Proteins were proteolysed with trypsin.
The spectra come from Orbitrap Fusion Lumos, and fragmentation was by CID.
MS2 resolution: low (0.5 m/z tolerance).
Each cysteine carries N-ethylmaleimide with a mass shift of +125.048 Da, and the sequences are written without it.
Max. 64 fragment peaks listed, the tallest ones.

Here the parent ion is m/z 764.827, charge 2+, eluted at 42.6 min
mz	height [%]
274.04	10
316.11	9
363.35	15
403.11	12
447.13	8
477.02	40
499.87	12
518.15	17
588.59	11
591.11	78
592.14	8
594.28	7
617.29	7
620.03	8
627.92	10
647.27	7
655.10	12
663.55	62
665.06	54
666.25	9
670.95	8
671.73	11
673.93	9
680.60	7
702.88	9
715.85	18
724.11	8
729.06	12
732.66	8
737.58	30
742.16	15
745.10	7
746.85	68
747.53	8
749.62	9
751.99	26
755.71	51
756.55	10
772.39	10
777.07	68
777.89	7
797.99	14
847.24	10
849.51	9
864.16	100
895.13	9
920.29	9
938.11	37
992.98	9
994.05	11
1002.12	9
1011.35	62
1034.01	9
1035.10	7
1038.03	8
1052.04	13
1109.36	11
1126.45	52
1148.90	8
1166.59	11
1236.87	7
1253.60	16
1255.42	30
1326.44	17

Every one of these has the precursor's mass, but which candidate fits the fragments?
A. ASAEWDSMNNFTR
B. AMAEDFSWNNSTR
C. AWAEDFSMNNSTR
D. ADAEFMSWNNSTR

Choose B, AMAEDFSWNNSTR. Matched b and y ions by option: 3 for A, 21 for B, 8 for C and 13 for D.

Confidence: 99%
Fragment ions: 477.02 is y(4), 591.11 is y(5), 777.07 is y(6), 864.16 is y(7), 1011.35 is y(8), 1126.45 is y(9), 1255.42 is y(10), 1326.44 is y(11), 663.55 is y(11)(2+), 729.06 is y(12)(2+), 274.04 is b(3), 403.11 is b(4), 518.15 is b(5), 665.06 is b(6), 751.99 is b(7), 938.11 is b(8), 847.24 is y(7)-17, 1109.36 is y(9)-17, 499.87 is b(5)-18, 647.27 is b(6)-18, 920.29 is b(8)-18, 755.71 is prec-18(2+), 592.14 is y(5) M+1, 666.25 is b(6) M+1, 777.89 is y(6) M+1